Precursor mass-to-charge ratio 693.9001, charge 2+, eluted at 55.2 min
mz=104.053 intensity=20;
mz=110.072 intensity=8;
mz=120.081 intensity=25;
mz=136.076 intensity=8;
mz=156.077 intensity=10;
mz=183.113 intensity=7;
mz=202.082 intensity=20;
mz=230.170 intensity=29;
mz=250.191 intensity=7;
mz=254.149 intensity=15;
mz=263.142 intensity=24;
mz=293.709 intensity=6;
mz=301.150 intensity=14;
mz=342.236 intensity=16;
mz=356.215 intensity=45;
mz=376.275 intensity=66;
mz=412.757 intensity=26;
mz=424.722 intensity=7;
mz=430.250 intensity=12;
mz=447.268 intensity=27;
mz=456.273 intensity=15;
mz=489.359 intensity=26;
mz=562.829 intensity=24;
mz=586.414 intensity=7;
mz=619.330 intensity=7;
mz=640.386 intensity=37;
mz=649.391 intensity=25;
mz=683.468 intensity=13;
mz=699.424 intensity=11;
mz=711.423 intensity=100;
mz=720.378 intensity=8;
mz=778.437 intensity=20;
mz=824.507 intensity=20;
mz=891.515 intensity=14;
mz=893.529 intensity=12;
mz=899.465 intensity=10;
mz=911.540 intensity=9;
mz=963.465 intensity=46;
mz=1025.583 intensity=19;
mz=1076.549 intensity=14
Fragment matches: 263.142 y2 +ML | 430.250 b2 +(+229.16)-EA | 640.386 b4 +PI | 711.423 b5 +A | 824.507 b6 +I | 911.540 b7 +S | 1025.583 b8 +N | 893.529 b7-18 | 301.150 int(SNV) | 104.053 M immonium | 230.170 cleaved tag
Best candidate: (+229.16)-EAPIAISNVML (secure, 99%)
Modifications: a TMT 6/10/11-plex tag on the N-terminus; Elemental formula: C59[13C]4H108N13[15N]O18S; Monoisotopic mass: 1385.7791 Da; Precursor error: +4.7 ppm; Matched intensity: 36%; Backbone bonds with an ion: 7 of 10; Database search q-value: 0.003; Organism: Oceanidesulfovibrio marinus; Measured neutral mass: 1385.786 Da; Termini: one end was not made by the enzyme; Order taken from the database: E1-A2, P3-I4, M10-L11

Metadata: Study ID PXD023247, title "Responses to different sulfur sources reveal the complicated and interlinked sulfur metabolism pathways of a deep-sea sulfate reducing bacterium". Sample organism: Oceanidesulfovibrio marinus. Cells lysed by sonication in 8 M urea; reduced, alkylated, trypsin digested; TMT labelled, pooled; high-pH reverse-phase fractionation; nanoLC-MS/MS on Q Exactive Plus, NSI positive mode, data-dependent acquisition. The sample: run type: fraction series; strain: CS1; material: cells. For digestion, trypsin was used. Acquisition details: instrument Q Exactive Plus, fragmentation HCD.